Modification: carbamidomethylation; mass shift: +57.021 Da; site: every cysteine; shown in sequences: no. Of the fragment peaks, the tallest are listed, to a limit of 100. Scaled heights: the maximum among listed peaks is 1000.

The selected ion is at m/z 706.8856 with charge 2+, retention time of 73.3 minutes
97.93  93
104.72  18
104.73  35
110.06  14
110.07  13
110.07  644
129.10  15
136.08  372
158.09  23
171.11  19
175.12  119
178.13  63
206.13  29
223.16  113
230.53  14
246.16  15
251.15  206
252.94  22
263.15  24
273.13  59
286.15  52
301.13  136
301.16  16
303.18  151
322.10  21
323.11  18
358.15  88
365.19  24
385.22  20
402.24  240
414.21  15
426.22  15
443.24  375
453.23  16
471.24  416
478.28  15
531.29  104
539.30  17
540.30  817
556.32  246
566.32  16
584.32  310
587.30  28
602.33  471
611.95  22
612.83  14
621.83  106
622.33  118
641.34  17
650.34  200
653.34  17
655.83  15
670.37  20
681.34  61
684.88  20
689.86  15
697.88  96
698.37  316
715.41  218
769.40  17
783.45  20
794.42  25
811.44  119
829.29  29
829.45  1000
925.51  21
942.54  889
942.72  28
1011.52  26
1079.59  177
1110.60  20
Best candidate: LGYHLNIAEVGAR 99%
Modifications: none | Chemical formula: C63H101N19O18 | Cleavages seen: 12 of 12 | Taxon: Nematostella vectensis | Precursor neutral mass: 1411.757 Da | Order taken from the database: none
Explained peaks: 829.45 is y8; 942.54 is y9; 540.30 is y10 2+; 110.07 is imm H; 602.33 is y6; 471.24 is b4; 443.24 is a4; 136.08 is imm Y; 698.37 is b6; 584.32 is b5; 556.32 is a5; 402.24 is y4; 715.41 is y7; 251.15 is int(HL); 650.34 is y12 2+; 1079.59 is y10; 303.18 is y3; 301.13 is int(YH); 175.12 is y1; 811.44 is b7; 622.33 is y11 2+ iso1; 223.16 is int(HL-CO); 621.83 is y11 2+; 531.29 is y5; 697.88 is p-H2O 2+; 358.15 is int(GYH); 681.34 is b6-NH3; 273.13 is int(YH-CO); 286.15 is y3-NH3; 1011.52 is b9; 794.42 is b7-NH3; 365.19 is int(HLN); 158.09 is y1-NH3; 925.51 is y9-NH3; 1110.60 is b10; 670.37 is a6; 385.22 is y4-NH3; 783.45 is a7; 171.11 is b2; 641.34 is y12-H2O 2+; 453.23 is b4-H2O; 478.28 is int(HLNI); 246.16 is y2; 612.83 is y11-H2O 2+

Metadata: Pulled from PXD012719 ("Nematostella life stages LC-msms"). Organism: Nematostella vectensis. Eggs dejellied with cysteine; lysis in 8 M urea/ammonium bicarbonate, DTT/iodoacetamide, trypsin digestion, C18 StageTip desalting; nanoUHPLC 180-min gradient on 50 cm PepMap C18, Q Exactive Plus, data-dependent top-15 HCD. Enzyme: trypsin. These are HCD spectra.